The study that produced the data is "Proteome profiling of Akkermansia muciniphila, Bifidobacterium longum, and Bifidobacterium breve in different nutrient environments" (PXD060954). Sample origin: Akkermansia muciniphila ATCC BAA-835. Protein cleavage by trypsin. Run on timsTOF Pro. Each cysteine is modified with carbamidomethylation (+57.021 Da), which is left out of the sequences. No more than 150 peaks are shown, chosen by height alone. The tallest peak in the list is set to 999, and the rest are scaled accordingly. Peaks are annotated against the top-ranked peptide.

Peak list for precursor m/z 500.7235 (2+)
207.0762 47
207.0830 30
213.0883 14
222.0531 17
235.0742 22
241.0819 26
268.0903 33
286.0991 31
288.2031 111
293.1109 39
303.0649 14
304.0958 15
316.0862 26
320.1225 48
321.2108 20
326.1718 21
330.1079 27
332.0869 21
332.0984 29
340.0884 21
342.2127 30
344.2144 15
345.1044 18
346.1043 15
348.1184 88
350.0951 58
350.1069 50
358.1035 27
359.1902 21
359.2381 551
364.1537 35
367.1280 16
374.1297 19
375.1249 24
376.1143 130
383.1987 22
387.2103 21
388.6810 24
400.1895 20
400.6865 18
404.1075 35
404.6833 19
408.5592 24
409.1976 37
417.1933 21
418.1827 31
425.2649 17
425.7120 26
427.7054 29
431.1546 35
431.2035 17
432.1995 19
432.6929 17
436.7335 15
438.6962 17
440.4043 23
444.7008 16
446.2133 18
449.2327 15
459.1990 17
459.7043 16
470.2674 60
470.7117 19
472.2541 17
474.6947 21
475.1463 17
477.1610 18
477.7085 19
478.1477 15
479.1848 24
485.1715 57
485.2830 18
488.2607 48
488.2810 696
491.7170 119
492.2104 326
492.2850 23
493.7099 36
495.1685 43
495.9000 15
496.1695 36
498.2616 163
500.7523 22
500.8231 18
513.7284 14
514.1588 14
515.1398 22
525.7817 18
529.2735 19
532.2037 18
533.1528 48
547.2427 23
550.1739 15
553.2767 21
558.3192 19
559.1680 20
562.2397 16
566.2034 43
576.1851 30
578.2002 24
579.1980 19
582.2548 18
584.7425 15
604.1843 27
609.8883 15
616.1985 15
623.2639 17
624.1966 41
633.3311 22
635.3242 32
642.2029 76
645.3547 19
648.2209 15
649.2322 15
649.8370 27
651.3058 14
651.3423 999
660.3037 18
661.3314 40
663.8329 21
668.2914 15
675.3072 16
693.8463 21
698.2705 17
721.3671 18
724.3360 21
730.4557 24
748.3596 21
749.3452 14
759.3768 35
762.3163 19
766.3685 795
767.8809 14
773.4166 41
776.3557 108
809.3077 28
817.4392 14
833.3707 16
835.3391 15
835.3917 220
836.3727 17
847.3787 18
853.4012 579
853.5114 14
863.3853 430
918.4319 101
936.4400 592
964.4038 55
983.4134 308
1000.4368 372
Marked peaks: 288.2031: y2, 359.2381: y3, 488.2810: y4, 651.3423: y5, 326.1718: y5++, 766.3685: y6, 853.4012: y7, 235.0742: b2, 350.0951: b3, 642.2029: b5, 342.2127: y3-NH3, 470.2674: y4-H2O, 633.3311: y5-H2O, 748.3596: y6-H2O, 749.3452: y6-NH3, 835.3917: y7-H2O, 836.3727: y7-NH3, 332.0869: b3-H2O, 624.1966: b5-H2O, 207.0762: a2, 491.7170: parent-H2O++, 492.2104: parent-NH3++, 1000.4368: parent, 293.1109: int(YE), 495.1685: int(SDYE)
Candidate peptides:
  M(ox)SDYEAIR: 0.99
Error: -0.7 ppm
Matched intensity: 54%
Source protein: DNA-directed RNA polymerase subunit beta (rpoB, B2UQY2)
Position in protein: 76-83
Protein's organism: Akkermansia muciniphila